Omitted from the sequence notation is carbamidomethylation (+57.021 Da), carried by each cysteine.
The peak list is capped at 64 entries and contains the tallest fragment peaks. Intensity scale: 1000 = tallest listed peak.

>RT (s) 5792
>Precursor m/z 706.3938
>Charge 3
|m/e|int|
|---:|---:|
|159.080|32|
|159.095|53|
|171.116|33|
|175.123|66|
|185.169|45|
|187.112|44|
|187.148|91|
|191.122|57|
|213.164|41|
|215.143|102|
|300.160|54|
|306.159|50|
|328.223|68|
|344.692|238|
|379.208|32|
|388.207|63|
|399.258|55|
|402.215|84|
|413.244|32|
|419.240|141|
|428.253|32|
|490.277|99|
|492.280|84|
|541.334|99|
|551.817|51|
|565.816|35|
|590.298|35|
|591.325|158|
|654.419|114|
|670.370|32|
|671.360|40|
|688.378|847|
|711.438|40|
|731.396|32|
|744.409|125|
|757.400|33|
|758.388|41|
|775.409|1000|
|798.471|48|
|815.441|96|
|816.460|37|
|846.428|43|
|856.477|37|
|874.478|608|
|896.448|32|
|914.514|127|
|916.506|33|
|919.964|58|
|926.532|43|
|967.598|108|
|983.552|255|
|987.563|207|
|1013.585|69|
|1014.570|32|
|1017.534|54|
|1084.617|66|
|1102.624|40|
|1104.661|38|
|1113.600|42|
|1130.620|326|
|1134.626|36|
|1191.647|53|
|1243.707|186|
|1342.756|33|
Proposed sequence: KIDALLGSQGFLVSPTAPFR, very strong, 99%
Theoretical neutral mass: 2116.1681 Da
Precursor mass error: -4.0 ppm
Share of listed intensity explained: 71%
Cleavages seen: 14 of 19
Protein: Amidase (EHO51_08885, A0A3G8M5H2)
Protein positions: 299-318
Measured neutral mass: 2116.160 Da
Residues whose order the peaks leave open: K1-A4, P18-R20
Peak labels: 344.692 (y6^2+), 388.207 (y7^2+), 402.215 (y3-NH3), 419.240 (y3), 428.253 (b4), 490.277 (y4), 492.280 (b10^2+), 541.334 (b5), 565.816 (b11^2+), 591.325 (y5), 654.419 (b6), 670.370 (y6-H2O), 688.378 (y6), 711.438 (b7), 757.400 (y7-H2O), 758.388 (y7-NH3), 775.409 (y7), 798.471 (b8), 874.478 (y8), 926.532 (b9), 983.552 (b10), 987.563 (y9), 1102.624 (a11), 1113.600 (b11-NH3), 1130.620 (b11), 1134.626 (y10), 1191.647 (y11), 1243.707 (b12)

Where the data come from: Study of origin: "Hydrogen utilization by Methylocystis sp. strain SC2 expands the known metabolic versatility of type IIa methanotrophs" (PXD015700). The sample material stems from Methylocystis hydrogenophila. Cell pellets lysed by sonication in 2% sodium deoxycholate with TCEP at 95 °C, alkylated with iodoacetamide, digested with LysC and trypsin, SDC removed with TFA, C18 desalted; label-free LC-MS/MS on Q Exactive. Enzyme: trypsin. These spectra were measured on Q Exactive.